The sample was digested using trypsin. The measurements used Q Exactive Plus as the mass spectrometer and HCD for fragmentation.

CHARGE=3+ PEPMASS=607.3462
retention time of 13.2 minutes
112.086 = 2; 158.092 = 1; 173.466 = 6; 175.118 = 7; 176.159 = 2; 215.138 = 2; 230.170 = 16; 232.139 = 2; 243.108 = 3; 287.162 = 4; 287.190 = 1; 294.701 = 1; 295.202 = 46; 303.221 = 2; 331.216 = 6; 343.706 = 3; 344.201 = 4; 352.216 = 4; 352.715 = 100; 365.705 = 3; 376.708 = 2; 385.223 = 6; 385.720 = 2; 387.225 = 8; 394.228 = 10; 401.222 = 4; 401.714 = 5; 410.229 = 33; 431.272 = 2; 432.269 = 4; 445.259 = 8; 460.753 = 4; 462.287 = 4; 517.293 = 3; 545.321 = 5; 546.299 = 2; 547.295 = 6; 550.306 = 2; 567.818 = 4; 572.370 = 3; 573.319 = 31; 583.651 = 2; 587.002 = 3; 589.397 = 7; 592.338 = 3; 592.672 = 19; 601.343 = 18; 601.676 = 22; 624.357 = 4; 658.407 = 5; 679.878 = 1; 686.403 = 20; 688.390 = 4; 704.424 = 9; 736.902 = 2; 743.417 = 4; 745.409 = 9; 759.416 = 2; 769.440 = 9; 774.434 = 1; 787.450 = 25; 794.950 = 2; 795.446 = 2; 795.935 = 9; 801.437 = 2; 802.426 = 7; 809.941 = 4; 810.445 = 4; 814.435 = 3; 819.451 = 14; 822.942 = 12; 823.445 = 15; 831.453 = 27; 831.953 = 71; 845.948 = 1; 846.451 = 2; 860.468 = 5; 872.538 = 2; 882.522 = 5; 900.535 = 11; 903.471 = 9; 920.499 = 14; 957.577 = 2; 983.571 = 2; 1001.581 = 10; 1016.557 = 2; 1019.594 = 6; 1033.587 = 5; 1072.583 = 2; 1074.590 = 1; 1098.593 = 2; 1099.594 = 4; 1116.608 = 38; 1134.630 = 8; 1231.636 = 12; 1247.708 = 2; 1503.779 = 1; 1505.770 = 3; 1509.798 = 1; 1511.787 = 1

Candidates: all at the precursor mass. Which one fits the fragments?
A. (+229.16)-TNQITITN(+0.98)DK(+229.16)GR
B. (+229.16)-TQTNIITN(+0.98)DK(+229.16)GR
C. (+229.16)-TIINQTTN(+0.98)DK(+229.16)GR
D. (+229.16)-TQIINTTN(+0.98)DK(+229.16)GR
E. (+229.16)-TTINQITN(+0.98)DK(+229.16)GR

A

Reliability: 99%
Ion assignments: 112.086 immonium R-17, 158.092 y1-17, 175.118 y1, 215.138 internal IT, 230.170 cleaved tag, 232.139 y2, 243.108 internal NQ, 295.202 y3^2, 303.221 a1, 331.216 b1, 344.201 y4-17^2, 352.715 y4^2, 401.222 y5-18^2, 401.714 y5-17^2, 410.229 y5^2, 445.259 b2, 460.753 y6^2, 517.293 y7^2, 545.321 a3, 567.818 y8^2, 572.370 y3-17, 573.319 b3, 589.397 y3, 601.343 parent-18^3, 601.676 parent-17^3, 624.357 y9^2, 658.407 a4, 679.878 y10-17^2, 686.403 b4, 688.390 y10^2, 704.424 y4, 736.902 y11-17^2, 745.409 y11^2, 769.440 b5-18, 787.450 b5, 794.950 b10^2, 795.446 b10^2 13C, 801.437 y5-18, 802.426 y5-17, 819.451 y5, 872.538 a6, 882.522 b6-18, 900.535 b6, 903.471 y6-17, 920.499 y6, 983.571 b7-18, 1001.581 b7, 1016.557 y7-17, 1033.587 y7, 1098.593 b8-18, 1116.608 b8, 1134.630 y8, 1231.636 b9, 1247.708 y9